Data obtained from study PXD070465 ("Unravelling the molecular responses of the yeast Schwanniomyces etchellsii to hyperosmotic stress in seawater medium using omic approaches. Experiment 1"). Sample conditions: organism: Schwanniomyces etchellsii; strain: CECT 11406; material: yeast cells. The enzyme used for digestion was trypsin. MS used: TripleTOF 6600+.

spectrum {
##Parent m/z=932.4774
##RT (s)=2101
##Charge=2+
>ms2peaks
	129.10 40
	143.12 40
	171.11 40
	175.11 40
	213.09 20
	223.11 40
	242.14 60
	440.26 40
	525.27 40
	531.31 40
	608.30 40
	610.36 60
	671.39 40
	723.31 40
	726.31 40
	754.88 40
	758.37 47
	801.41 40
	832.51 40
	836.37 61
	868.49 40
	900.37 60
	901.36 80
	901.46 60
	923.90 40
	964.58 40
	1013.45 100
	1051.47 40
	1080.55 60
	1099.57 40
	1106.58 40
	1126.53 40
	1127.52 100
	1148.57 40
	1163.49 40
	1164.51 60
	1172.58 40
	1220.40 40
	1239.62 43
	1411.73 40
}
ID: GLANPTALLLSSC(+57.02)MM(+15.99)LR, tentative or GLANPTALLLSSC(+57.02)M(+15.99)MLR, tentative
Assigned peaks under the best match:
y5: 726.31
y7: 900.37
y8: 1013.45
y9: 1126.53
y10: 1239.62
y12: 1411.73
y13++: 754.88
b2: 171.11
b10: 964.58
y7-CH4SO: 836.37
b7-NH3: 608.30
a2: 143.12